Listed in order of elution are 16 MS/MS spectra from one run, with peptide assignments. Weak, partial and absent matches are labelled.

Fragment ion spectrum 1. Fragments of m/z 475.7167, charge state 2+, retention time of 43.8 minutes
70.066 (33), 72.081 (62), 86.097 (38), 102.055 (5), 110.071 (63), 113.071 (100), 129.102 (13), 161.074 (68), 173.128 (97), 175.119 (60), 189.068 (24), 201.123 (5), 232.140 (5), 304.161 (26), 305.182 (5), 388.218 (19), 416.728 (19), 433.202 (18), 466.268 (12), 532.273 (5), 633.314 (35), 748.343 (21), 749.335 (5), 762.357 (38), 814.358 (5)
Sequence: GMETVEER, probability 99%
PTMs: none | Species: Pseudomonas putida
What each peak is:
70.066 33 unknown
72.081 62 immonium V
86.097 38 unknown
102.055 5 immonium E
110.071 63 unknown
113.071 100 unknown
129.102 13 unknown
161.074 68 a2+
173.128 97 internal-TV-CO
175.119 60 y1+
189.068 24 b2+
201.123 5 internal-TV
232.140 5 unknown
304.161 26 y2+
305.182 5 unknown
388.218 19 unknown
416.728 19 unknown
433.202 18 y3+
466.268 12 unknown
532.273 5 y4+
633.314 35 y5+
748.343 21 unknown
749.335 5 unknown
762.357 38 y6+
814.358 5 unknown

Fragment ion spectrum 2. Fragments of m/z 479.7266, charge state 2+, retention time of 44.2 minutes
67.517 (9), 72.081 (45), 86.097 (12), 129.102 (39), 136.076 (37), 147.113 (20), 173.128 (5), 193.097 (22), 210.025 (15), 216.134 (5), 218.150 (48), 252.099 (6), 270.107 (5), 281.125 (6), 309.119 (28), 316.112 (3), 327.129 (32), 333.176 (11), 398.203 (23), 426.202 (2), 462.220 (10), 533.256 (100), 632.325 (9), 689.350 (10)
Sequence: (pyro)-QASGVAEDAK, probability 99%
PTMs: cyclisation to pyroglutamate on the N-terminus | Species: Pseudomonas putida
What each peak is:
67.517 9 unknown
72.081 45 immonium V
86.097 12 unknown
129.102 39 y1-H2O+
136.076 37 unknown
147.113 20 y1+
173.128 5 unknown
193.097 22 unknown
210.025 15 unknown
216.134 5 unknown
218.150 48 y2+
252.099 6 b3-H2O+
270.107 5 b3+
281.125 6 unknown
309.119 28 b4-H2O+
316.112 3 internal-AED
327.129 32 b4+
333.176 11 y3+
398.203 23 a5+
426.202 2 b5+
462.220 10 y4+
533.256 100 y5+
632.325 9 y6+
689.350 10 y7+

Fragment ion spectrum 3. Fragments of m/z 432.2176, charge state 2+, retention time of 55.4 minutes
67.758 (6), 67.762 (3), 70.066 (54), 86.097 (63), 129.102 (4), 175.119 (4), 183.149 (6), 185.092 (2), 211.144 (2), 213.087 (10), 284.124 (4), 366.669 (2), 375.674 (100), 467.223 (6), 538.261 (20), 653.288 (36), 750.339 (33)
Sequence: IPDAYER, probability 99%
PTMs: none | Species: Pseudomonas putida
What each peak is:
67.758 6 unknown
67.762 3 unknown
70.066 54 immonium P
86.097 63 immonium L/I
129.102 4 unknown
175.119 4 y1+
183.149 6 a2+
185.092 2 internal-PD-CO
211.144 2 b2+
213.087 10 internal-PD
284.124 4 internal-PDA
366.669 2 y6-H2O++
375.674 100 y6++
467.223 6 y3+
538.261 20 y4+
653.288 36 y5+
750.339 33 y6+

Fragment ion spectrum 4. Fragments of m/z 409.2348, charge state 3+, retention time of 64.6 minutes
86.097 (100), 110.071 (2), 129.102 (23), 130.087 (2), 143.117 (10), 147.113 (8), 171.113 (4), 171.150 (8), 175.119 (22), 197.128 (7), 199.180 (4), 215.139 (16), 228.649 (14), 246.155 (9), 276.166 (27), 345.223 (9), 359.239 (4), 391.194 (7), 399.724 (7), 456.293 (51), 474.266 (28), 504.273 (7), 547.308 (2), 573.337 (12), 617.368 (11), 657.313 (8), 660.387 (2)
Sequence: VAKDENLPLAR, probability 99%
PTMs: none | Species: Pseudomonas putida
What each peak is:
86.097 100 immonium L/I
110.071 2 unknown
129.102 23 unknown
130.087 2 unknown
143.117 10 a2+
147.113 8 unknown
171.113 4 b2+
171.150 8 unknown
175.119 22 y1+
197.128 7 unknown
199.180 4 unknown
215.139 16 unknown
228.649 14 y4++
246.155 9 y2+
276.166 27 unknown
345.223 9 unknown
359.239 4 y3+
391.194 7 unknown
399.724 7 unknown
456.293 51 y4+
474.266 28 unknown
504.273 7 unknown
547.308 2 unknown
573.337 12 unknown
617.368 11 unknown
657.313 8 b6+
660.387 2 unknown

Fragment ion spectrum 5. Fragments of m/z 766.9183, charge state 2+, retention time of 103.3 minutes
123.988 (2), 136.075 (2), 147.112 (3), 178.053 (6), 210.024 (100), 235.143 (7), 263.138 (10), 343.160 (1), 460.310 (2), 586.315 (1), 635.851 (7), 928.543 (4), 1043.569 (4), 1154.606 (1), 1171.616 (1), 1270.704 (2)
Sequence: YVVQDGPAKDLSIK, probability 90%
PTMs: none | Species: Pseudomonas putida
What each peak is:
123.988 2 unknown
136.075 2 immonium Y
147.112 3 y1+
178.053 6 unknown
210.024 100 unknown
235.143 7 a2+
263.138 10 b2+
343.160 1 internal-VQD
460.310 2 y4+
586.315 1 y11++
635.851 7 y12++
928.543 4 y9+
1043.569 4 y10+
1154.606 1 y11-NH3+
1171.616 1 y11+
1270.704 2 y12+

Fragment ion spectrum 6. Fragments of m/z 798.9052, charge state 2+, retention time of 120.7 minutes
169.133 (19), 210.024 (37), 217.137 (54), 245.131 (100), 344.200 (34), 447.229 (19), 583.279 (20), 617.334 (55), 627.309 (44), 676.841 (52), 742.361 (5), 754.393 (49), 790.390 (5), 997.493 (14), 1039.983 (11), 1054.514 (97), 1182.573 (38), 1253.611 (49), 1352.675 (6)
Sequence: LMVAQGGWHGLGNTR, probability 99%
PTMs: none | Species: Pseudomonas putida
What each peak is:
169.133 19 unknown
210.024 37 unknown
217.137 54 a2+
245.131 100 b2+
344.200 34 b3+
447.229 19 y4+
583.279 20 y11-NH3++
617.334 55 y6+
627.309 44 y12++
676.841 52 y13++
742.361 5 y14++
754.393 49 y7+
790.390 5 precursor-NH3++
997.493 14 y9+
1039.983 11 unknown
1054.514 97 y10+
1182.573 38 y11+
1253.611 49 y12+
1352.675 6 y13+

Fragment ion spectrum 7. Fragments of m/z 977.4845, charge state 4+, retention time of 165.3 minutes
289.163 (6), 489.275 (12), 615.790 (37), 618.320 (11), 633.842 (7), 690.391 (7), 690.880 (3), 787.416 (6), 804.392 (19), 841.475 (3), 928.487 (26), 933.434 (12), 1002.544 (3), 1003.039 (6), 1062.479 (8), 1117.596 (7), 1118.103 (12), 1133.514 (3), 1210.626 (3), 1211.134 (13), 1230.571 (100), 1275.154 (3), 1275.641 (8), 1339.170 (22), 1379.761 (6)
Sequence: KYSDHIALPIQLPKEQAATEGEEQPAEEWETVNR, probability 90%
PTMs: none | Species: Pseudomonas putida
What each peak is:
289.163 6 y2+
489.275 12 y4+
615.790 37 y10++
618.320 11 y5+
633.842 7 b11++
690.391 7 b12++
690.880 3 unknown
787.416 6 unknown
804.392 19 y6+
841.475 3 unknown
928.487 26 b8+
933.434 12 y7+
1002.544 3 b18++
1003.039 6 b18++ isotope
1062.479 8 y8+
1117.596 7 b20++
1118.103 12 b20++ isotope
1133.514 3 y9+
1210.626 3 b22++
1211.134 13 unknown
1230.571 100 y10+
1275.154 3 b23++
1275.641 8 unknown
1339.170 22 b24++
1379.761 6 b12+

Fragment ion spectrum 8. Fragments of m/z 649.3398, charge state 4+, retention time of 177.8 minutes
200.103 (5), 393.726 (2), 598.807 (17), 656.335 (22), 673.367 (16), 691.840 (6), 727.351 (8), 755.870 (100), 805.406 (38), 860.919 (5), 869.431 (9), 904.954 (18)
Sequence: QVAFNLLAQVGAADEQGHTALERR, probability 90%
PTMs: none
What each peak is:
200.103 5 internal-AQ
393.726 2 unknown
598.807 17 y10++
656.335 22 unknown
673.367 16 b6+
691.840 6 y12++
727.351 8 y13++
755.870 100 y14++
805.406 38 y15++
860.919 5 y16-NH3++
869.431 9 y16++
904.954 18 y17++

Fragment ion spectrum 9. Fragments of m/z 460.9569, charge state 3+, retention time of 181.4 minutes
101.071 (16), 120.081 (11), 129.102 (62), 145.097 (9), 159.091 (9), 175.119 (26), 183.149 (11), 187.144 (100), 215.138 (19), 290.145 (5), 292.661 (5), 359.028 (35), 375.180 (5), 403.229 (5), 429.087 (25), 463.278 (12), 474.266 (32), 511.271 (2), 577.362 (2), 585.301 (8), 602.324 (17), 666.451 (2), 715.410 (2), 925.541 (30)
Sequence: TLLKPILQALDR, probability 99%
PTMs: none | Species: Pseudomonas putida
What each peak is:
101.071 16 immonium Q
120.081 11 unknown
129.102 62 unknown
145.097 9 unknown
159.091 9 unknown
175.119 26 y1+
183.149 11 unknown
187.144 100 a2+
215.138 19 b2+
290.145 5 y2+
292.661 5 y5-H2O++
359.028 35 unknown
375.180 5 unknown
403.229 5 y3+
429.087 25 unknown
463.278 12 y8++
474.266 32 y4+
511.271 2 unknown
577.362 2 unknown
585.301 8 y5-NH3+
602.324 17 y5+
666.451 2 b6+
715.410 2 y6+
925.541 30 y8+

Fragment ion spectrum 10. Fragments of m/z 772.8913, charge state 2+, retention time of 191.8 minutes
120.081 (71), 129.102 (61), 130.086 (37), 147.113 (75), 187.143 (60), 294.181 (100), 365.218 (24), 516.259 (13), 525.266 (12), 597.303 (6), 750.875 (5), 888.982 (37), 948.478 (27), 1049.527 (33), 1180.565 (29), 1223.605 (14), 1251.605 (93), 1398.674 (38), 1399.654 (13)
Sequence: TETVRDFVTMAFK, probability 90%
PTMs: none | Species: Pseudomonas putida
What each peak is:
120.081 71 immonium F
129.102 61 y1-H2O+
130.086 37 y1-NH3+
147.113 75 y1+
187.143 60 unknown
294.181 100 y2+
365.218 24 y3+
516.259 13 b9-H2O++
525.266 12 b9++
597.303 6 y5+
750.875 5 unknown
888.982 37 unknown
948.478 27 b8+
1049.527 33 b9+
1180.565 29 b10+
1223.605 14 a11+
1251.605 93 b11+
1398.674 38 b12+
1399.654 13 unknown

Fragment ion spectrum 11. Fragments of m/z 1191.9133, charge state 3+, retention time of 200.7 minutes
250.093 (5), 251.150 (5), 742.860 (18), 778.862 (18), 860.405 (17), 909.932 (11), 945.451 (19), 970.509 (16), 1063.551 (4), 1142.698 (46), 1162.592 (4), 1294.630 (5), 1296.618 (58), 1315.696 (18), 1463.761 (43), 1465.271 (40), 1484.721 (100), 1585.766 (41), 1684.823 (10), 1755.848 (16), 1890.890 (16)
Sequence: SSYGVLRPFSSDPYYVAVTPDESFALDATKYK, probability 60%
What each peak is:
250.093 5 unknown
251.150 5 unknown
742.860 18 y13++
778.862 18 b14++
860.405 17 b15++
909.932 11 b16++
945.451 19 b17++
970.509 16 unknown
1063.551 4 unknown
1142.698 46 unknown
1162.592 4 unknown
1294.630 5 unknown
1296.618 58 b12+
1315.696 18 unknown
1463.761 43 unknown
1465.271 40 unknown
1484.721 100 y13+
1585.766 41 y14+
1684.823 10 y15+
1755.848 16 y16+
1890.890 16 unknown

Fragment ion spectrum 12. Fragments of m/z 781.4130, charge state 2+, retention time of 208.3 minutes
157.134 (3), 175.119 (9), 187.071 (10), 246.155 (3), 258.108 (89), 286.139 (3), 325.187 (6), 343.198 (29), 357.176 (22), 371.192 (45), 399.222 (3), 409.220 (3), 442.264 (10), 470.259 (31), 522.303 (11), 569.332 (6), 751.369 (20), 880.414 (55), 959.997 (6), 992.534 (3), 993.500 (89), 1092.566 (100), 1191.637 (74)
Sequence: ADAIVVLENDLYAR, probability 99%
PTMs: none | Species: Pseudomonas putida
What each peak is:
157.134 3 unknown
175.119 9 y1+
187.071 10 b2+
246.155 3 y2+
258.108 89 b3+
286.139 3 unknown
325.187 6 unknown
343.198 29 a4+
357.176 22 internal-LEN
371.192 45 b4+
399.222 3 internal-DAIV
409.220 3 y3+
442.264 10 a5+
470.259 31 b5+
522.303 11 y4+
569.332 6 b6+
751.369 20 y6+
880.414 55 y7+
959.997 6 unknown
992.534 3 unknown
993.500 89 y8+
1092.566 100 y9+
1191.637 74 y10+

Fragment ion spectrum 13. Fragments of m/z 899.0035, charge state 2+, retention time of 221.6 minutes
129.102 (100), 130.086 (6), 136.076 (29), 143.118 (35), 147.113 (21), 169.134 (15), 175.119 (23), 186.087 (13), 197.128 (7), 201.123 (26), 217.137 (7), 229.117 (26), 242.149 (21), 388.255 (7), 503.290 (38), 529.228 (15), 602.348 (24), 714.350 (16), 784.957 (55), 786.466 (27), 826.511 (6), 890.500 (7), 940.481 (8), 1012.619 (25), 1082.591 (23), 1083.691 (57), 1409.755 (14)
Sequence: LDGQDGKALLALVDQLK, probability 90%
PTMs: none | Species: Pseudomonas putida
What each peak is:
129.102 100 y1-H2O+
130.086 6 y1-NH3+
136.076 29 unknown
143.118 35 unknown
147.113 21 y1+
169.134 15 unknown
175.119 23 unknown
186.087 13 internal-GQ
197.128 7 unknown
201.123 26 a2+
217.137 7 unknown
229.117 26 b2+
242.149 21 internal-QL
388.255 7 y3+
503.290 38 y4+
529.228 15 b5+
602.348 24 y5+
714.350 16 b7+
784.957 55 y15++
786.466 27 y7+
826.511 6 unknown
890.500 7 precursor-NH3++
940.481 8 unknown
1012.619 25 unknown
1082.591 23 b11+
1083.691 57 y10+
1409.755 14 b14+

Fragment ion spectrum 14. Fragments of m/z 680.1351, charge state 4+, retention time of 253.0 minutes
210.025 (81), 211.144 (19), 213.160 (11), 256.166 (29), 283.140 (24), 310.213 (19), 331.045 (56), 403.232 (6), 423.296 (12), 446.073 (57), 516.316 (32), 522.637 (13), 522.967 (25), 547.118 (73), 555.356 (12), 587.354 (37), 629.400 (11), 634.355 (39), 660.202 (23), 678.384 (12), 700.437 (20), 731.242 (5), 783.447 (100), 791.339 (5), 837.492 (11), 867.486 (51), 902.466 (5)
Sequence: VLTQLPANFPAPIVLIQHMPAAFTK, probability 90%
PTMs: none | Species: Pseudomonas putida
What each peak is:
210.025 81 unknown
211.144 19 unknown
213.160 11 b2+
256.166 29 unknown
283.140 24 internal-PAN
310.213 19 internal-PIV
331.045 56 unknown
403.232 6 unknown
423.296 12 internal-PIVL
446.073 57 unknown
516.316 32 unknown
522.637 13 y14+++
522.967 25 unknown
547.118 73 unknown
555.356 12 b5+
587.354 37 unknown
629.400 11 unknown
634.355 39 y6+
660.202 23 unknown
678.384 12 y12++
700.437 20 unknown
731.242 5 unknown
783.447 100 y14++
791.339 5 unknown
837.492 11 b8+
867.486 51 y16++
902.466 5 y8+

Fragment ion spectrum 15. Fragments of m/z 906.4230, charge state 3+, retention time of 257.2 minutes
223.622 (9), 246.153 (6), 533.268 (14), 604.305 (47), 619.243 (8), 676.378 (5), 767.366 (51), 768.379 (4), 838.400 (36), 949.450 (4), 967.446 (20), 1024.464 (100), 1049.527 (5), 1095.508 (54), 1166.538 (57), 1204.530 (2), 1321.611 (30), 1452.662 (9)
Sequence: ALYPGYWDVAAGGMVAAGEAYAESAAR, probability 90%
PTMs: none | Species: Pseudomonas putida
What each peak is:
223.622 9 unknown
246.153 6 y2+
533.268 14 y5+
604.305 47 y6+
619.243 8 unknown
676.378 5 unknown
767.366 51 y7+
768.379 4 unknown
838.400 36 y8+
949.450 4 y9-H2O+
967.446 20 y9+
1024.464 100 y10+
1049.527 5 unknown
1095.508 54 y11+
1166.538 57 y12+
1204.530 2 unknown
1321.611 30 b13+
1452.662 9 b14+

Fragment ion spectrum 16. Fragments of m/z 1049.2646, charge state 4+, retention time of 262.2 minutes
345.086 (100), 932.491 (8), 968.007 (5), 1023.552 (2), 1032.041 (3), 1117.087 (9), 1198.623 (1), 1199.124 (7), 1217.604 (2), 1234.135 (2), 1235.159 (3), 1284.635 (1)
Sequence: LTQDSPGASRDTDYGYAYGLQAGVIQDITDKASVELGYR, probability 60%
What each peak is:
345.086 100 unknown
932.491 8 y17++
968.007 5 y18++
1023.552 2 unknown
1032.041 3 y19++
1117.087 9 y21++
1198.623 1 y22++
1199.124 7 unknown
1217.604 2 unknown
1234.135 2 y23++
1235.159 3 unknown
1284.635 1 y36+++

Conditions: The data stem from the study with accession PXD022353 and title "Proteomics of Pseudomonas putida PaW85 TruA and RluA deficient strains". The sample originates from Pseudomonas putida KT2440. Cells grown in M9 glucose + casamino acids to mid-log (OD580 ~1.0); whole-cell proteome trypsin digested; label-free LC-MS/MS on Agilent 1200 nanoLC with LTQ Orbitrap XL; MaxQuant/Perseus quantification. Experimental condition: strain: PaW85 (KT2440 isogenic); material: whole cells; genotype: truA deletion; medium: M9 glucose + casamino acids; time: mid-log phase. The digesting enzyme was trypsin. Spectra were acquired on LTQ Orbitrap XL.